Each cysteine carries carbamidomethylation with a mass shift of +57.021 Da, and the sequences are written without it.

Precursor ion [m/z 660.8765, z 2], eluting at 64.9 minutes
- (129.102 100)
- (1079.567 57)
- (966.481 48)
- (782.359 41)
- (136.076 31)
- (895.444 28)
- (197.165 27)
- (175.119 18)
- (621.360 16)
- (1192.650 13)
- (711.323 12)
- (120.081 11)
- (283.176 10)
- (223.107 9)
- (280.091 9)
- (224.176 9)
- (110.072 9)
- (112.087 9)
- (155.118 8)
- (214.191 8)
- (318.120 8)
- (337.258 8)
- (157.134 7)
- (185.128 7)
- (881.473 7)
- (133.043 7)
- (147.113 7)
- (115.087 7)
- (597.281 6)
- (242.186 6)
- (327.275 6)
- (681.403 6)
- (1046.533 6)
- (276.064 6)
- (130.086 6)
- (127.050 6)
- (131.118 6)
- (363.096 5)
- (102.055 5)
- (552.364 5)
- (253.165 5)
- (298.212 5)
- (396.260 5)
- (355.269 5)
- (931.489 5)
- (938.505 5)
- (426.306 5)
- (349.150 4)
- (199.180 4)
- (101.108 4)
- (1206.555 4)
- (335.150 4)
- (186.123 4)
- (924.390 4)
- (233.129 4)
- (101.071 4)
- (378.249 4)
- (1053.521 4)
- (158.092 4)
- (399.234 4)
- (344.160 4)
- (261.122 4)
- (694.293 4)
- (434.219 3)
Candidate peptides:
  KIIAIANYVCR (99%)
Mods: only the fixed ones
Chemical formula: C59H101N17O15S
Monoisotopic mass: 1319.7384 Da
Precursor error: +0.1 ppm
Explained intensity: 52%
Backbone bonds with an ion: 10 of 10
Protein match: Gamma-interferon-inducible protein 16 (IFI16, Q16666)
Neutral mass: 1319.738 Da
Residues whose order the peaks leave open: none
Fragment matches: 175.119 y1 | 335.150 y2 | 434.219 y3 | 597.281 y4 | 711.323 y5 | 782.359 y6 | 895.444 y7 | 966.481 y8 | 1079.567 y9 | 1192.650 y10 | 242.186 b2 | 355.269 b3 | 426.306 b4 | 158.092 y1-17 | 318.120 y2-17 | 694.293 y5-17 | 224.176 b2-18 | 337.258 b3-18 | 101.108 a1 | 214.191 a2 | 327.275 a3 | 157.134 IA-28 internal | 185.128 IA internal | 298.212 IIA internal | 349.150 ANY internal | 112.087 Imm-R-17 | 133.043 Imm-C(cam) | 136.076 Imm-Y

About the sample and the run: The sample was sourced from Homo sapiens. Digestion enzyme: trypsin. The spectra were recorded with HCD fragmentation.